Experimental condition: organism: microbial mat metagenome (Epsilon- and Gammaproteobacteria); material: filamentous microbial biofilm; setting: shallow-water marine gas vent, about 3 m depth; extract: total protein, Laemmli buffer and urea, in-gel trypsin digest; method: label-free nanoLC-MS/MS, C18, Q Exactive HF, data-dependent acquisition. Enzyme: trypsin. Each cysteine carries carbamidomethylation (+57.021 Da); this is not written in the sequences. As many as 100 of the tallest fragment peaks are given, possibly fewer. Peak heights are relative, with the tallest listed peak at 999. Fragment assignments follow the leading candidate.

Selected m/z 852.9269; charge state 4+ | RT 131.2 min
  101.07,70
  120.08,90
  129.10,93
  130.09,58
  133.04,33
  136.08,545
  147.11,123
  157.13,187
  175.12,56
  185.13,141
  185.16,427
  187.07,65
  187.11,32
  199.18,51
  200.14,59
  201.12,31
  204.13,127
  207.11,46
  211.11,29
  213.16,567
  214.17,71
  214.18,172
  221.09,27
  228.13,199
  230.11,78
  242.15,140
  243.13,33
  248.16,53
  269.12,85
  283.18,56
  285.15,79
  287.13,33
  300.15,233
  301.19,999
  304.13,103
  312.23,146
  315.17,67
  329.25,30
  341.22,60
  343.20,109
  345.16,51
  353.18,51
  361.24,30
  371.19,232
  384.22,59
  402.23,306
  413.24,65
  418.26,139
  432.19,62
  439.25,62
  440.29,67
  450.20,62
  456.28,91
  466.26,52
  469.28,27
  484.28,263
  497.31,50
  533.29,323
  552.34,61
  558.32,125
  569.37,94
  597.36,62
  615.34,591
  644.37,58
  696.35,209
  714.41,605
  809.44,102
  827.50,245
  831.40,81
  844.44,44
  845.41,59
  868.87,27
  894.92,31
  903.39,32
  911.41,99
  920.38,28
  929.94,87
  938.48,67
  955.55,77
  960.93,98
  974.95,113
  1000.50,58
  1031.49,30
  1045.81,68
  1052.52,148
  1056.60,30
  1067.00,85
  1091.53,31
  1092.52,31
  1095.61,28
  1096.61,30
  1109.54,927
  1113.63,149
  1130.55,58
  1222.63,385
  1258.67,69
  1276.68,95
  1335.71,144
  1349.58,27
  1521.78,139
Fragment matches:
Q immonium	101.07
F immonium	120.08
y1-H2O	129.10
y1-NH3	130.09
C(cam) immonium	133.04
Y immonium	136.08
y1	147.11
internal-LA-CO	157.13
internal-LA	185.13
a2	185.16
internal-EG	187.07
y2-NH3	187.11
internal-VQ-CO	200.14
internal-VT	201.12
y2	204.13
b2	213.16
internal-YG	221.09
internal-VQ	228.13
internal-TQ	230.11
y5-H2O^2+	242.15
internal-GTQ-H2O	269.12
y3-H2O	283.18
internal-VQG	285.15
internal-GTQ	287.13
y3	301.19
b3	312.23
internal-GGVT	315.17
internal-IVQ	341.22
internal-TQI	343.20
internal-CLA	345.16
y4-H2O	384.22
y4	402.23
b4	440.29
internal-YGTQ	450.20
y10-H2O^2+	469.28
y5-NH3	484.28
b5	497.31
y6	558.32
y7	615.34
b6	644.37
y8	714.41
y9	827.50
b17^2+	894.92
y10	955.55
b18^2+	974.95
b10-H2O	1000.50
b19^2+	1031.49
y11	1056.60
b20^2+	1067.00
y12-H2O	1095.61
y12-H2O 13C	1096.61
y12	1113.63
y13-H2O	1258.67
y13	1276.68
Candidates:
1) VIVQGFTGSEGTFHAEQCLAYGTQIVGGVTPGK [0.99]
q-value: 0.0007
Observed mass: 3407.678 Da